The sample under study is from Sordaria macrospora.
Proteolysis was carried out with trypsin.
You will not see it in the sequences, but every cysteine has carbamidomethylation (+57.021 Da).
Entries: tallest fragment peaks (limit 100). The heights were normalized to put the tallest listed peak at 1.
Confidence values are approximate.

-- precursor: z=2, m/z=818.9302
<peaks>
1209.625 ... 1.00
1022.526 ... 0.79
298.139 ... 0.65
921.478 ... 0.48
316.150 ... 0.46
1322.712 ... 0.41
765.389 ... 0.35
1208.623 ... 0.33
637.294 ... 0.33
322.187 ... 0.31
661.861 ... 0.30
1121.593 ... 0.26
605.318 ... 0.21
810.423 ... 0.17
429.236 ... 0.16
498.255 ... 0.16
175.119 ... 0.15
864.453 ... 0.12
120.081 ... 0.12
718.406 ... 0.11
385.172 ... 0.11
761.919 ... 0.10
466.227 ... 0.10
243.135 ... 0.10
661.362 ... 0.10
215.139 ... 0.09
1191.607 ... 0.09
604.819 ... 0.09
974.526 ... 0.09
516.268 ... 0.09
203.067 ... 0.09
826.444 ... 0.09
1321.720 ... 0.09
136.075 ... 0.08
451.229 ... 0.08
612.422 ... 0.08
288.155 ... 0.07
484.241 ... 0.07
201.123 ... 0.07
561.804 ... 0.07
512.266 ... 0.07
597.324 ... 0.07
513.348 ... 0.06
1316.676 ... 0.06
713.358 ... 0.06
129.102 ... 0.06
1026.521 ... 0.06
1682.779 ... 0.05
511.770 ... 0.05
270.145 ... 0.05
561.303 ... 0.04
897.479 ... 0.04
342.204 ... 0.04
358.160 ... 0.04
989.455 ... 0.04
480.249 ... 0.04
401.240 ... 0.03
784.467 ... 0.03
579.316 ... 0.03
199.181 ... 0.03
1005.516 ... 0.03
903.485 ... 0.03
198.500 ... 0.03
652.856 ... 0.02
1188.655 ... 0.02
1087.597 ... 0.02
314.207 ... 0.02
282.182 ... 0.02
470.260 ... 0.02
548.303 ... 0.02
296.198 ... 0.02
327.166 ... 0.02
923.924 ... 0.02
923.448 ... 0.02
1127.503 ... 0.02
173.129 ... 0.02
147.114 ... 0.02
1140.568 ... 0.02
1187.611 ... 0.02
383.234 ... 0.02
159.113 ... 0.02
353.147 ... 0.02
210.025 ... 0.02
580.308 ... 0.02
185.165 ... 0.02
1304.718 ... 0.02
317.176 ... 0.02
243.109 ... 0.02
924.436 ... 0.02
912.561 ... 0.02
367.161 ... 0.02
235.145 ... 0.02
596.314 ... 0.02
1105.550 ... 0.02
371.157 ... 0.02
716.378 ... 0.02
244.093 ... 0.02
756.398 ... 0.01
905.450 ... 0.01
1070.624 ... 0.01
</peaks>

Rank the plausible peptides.
DSILSVTGVKGEEFR, 99%

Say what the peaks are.
175.119 (y1), 322.187 (y2), 451.229 (y3), 637.294 (y5), 765.389 (y6), 864.453 (y7), 921.478 (y8), 1022.526 (y9), 511.770 (y9++), 1121.593 (y10), 561.303 (y10++), 1208.623 (y11), 604.819 (y11++), 1321.720 (y12), 661.362 (y12++), 203.067 (b2), 316.150 (b3), 429.236 (b4), 516.268 (b5), 716.378 (b7), 1191.607 (y11-NH3), 298.139 (b3-H2O), 498.255 (b5-H2O), 597.324 (b6-H2O), 288.155 (a3), 401.240 (a4), 810.423 (prec-NH3++), 173.129 (internal-SI-CO), 201.123 (internal-SI), 296.198 (internal-SIL-H2O), 314.207 (internal-SIL), 120.081 (imm. F)

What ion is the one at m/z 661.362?
It is y12++ at m/z 661.362: the last 12 residues (LSVTGVKGEEFR), charge 2+.

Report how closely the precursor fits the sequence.
Theoretical m/z = 818.9307, thus error = -0.6 ppm.

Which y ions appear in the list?
y1, y2, y3, y5, y6, y7, y8, y9, y10, y11 and y12.